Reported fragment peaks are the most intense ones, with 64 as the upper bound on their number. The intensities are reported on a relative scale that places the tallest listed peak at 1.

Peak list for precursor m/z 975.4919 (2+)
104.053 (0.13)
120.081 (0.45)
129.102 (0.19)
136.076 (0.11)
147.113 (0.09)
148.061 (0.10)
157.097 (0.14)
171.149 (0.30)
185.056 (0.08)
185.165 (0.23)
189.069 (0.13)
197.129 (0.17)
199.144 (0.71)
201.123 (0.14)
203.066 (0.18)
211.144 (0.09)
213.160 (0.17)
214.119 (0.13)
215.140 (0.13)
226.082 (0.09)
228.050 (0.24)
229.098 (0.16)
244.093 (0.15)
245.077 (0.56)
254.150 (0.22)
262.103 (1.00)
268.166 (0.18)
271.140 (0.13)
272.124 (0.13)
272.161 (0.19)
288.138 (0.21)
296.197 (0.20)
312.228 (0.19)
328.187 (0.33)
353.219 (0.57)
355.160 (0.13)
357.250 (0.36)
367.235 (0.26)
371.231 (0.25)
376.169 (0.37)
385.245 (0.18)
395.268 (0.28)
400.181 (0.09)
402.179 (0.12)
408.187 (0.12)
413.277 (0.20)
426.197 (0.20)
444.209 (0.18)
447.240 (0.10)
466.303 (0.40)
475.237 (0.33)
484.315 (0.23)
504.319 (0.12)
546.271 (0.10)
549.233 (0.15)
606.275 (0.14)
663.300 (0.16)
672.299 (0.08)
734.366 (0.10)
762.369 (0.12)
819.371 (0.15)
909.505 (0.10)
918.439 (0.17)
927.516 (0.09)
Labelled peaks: y(1) +E at 148.061 | y(2) +N at 262.103 | y(5) +MGV at 549.233 | b(2) +VV at 199.144 | b(3) +I at 312.228 | b(4) +T at 413.277 | b(5) +A at 484.315 | b(10) at 927.516 | y(2)-H2O at 244.093 | y(2)-NH3 at 245.077 | y(4)-H2O at 400.181 | b(4)-H2O at 395.268 | b(5)-H2O at 466.303 | b(10)-H2O at 909.505 | a(2) at 171.149 | int. GVN at 271.140 | int. PSS at 272.124 | int. VMG at 288.138 | int. PMF at 376.169 | int. VITA at 385.245 | int. MGVN at 402.179 | int. PSSTA at 444.209 | int. PMFV at 475.237 | int. PMFVM at 606.275 | int. PMFVMG at 663.300 | imm. M at 104.053 | imm. F at 120.081
Possible identities:
  VVITAPSSTAPMFVMGVNE (90%)
PTMs: none | Chemical formula: C86H140N20O27S2 | Monoisotopic mass: 1948.9638 Da | Bond coverage: 8 of 18 | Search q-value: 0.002 | Measured neutral mass: 1948.969 Da | Peptide ends: one end was not made by the enzyme | Residues the ladder does not order: P6-A10, P11-V14, M15-V17

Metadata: Organism: Saccharomyces cerevisiae. The study asks how glucose availability, via the Ras-cAMP-PKA pathway, regulates histone H3K4 trimethylation through phosphorylation of the demethylase Jhd2 by the PKA subunit Tpk2. Affinity purification-mass spectrometry of tagged Jhd2 and Tpk2 from yeast was used to find interacting proteins and to map Jhd2 phosphorylation sites (S321, S340). Yeast grown in YPD to OD600 1.0; bead-beater lysis; anti-FLAG or IgG bead pull-down of tagged bait; on-bead reduction, alkylation, trypsin digestion; C18 desalting; nanoLC (PepMap C18, 70 min gradient) on Q Exactive HF, DDA; Proteome Discoverer search with phosphosites. Sample details: material: affinity-purified protein complexes from cell lysate; medium: YPD rich medium; time: grown to OD600 1.0; extract: anti-FLAG or IgG bead affinity purification, on-bead trypsin digest. The sample was digested using trypsin. Data were collected with HCD fragmentation on Q Exactive HF.